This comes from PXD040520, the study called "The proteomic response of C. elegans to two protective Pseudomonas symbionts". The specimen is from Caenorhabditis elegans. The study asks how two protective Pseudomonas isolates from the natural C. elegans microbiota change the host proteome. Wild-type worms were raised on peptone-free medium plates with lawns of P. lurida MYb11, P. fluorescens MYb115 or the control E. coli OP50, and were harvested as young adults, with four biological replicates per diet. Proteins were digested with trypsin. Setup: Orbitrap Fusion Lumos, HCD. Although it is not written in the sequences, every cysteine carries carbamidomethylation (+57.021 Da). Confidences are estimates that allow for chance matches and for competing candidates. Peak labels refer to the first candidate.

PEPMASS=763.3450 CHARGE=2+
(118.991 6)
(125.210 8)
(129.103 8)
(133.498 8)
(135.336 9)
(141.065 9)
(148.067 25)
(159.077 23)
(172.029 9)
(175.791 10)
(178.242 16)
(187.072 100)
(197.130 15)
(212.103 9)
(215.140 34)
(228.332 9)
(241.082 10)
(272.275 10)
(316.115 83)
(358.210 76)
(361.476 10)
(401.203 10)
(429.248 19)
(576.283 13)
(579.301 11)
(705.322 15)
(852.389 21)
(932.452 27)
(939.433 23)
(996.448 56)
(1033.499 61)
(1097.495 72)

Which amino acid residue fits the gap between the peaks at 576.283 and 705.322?
A difference of 129.039 is observed; it matches glutamate (E), residue mass 129.043.

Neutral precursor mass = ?
Taking the proton mass 1.00728 off the m/z and then multiplying by 2 gives 1524.675 Da.

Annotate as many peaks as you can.
- y3 +PNK, 358.210
- y4 +A, 429.248
- y5 +M[Oxidation], 576.283
- y6 +E, 705.322
- y7 +F, 852.389
- y8 +S, 939.433
- y9 +G, 996.448
- y10 +T, 1097.495
- b2 +GE, 187.072
- b3 +E, 316.115
- y1-H2O, 129.103
- y9-CH4SO, 932.452
- y10-CH4SO, 1033.499
- a2, 159.077
- IT-H2O internal, 197.130
- PN internal, 212.103
- IT internal, 215.140
- EITG internal, 401.203

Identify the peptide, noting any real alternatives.
GEEITGSFEM[Oxidation]APNK
How sure: very strong, 99%

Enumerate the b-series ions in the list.
b2 and b3.

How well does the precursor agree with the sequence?
The computed m/z is 763.3456; the error is therefore -0.8 ppm.

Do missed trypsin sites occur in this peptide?
None present.